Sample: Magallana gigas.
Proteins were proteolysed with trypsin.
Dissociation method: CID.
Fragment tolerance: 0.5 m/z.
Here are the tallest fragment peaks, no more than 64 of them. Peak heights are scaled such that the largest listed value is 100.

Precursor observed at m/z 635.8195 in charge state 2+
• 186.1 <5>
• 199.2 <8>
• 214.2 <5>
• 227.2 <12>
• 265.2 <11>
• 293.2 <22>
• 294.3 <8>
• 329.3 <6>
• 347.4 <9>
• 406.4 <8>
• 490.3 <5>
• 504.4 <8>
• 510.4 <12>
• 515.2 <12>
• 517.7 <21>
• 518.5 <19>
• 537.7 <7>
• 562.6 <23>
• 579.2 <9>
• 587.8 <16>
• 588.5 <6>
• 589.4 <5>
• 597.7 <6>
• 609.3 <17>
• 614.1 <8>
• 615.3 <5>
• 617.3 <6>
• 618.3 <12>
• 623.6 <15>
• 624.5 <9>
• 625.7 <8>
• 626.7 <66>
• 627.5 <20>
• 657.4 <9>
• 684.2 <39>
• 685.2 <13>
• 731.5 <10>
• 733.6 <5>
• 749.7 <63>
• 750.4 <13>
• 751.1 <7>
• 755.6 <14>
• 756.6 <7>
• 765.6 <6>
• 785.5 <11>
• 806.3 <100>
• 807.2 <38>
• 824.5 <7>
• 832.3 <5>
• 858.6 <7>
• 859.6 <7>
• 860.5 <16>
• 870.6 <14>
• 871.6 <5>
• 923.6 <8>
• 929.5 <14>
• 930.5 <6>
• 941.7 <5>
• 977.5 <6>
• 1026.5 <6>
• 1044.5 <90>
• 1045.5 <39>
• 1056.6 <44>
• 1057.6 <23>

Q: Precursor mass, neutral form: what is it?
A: The m/z less the proton mass (1.00728), all multiplied by 2, is 1269.624 Da.

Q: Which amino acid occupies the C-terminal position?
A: K (lysine).

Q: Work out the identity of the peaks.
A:
199.2: a2
227.2: b2
329.3: y5^2
406.4: y3-NH3
510.4: y4
626.7: precursor-H2O^2
657.4: y5
785.5: y6
929.5: y8
930.5: y8+i
977.5: b9
1026.5: y9-H2O
1044.5: y9
1045.5: y9+i

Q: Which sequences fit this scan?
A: IIDGSQFSEFK
Conf.: almost certain, 99%
Not ruled out: none in contention

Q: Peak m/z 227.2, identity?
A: Ion b2 is the peak at m/z 227.2: the first 2 residues (II), charge 1+.

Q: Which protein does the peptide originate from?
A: methylcrotonoyl-CoA carboxylase (CGI_10020786, K1QJ46), residues 345 to 355 (not unique: other genes encoding it, 3).

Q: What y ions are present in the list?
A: y4, y5, y6, y8 and y9.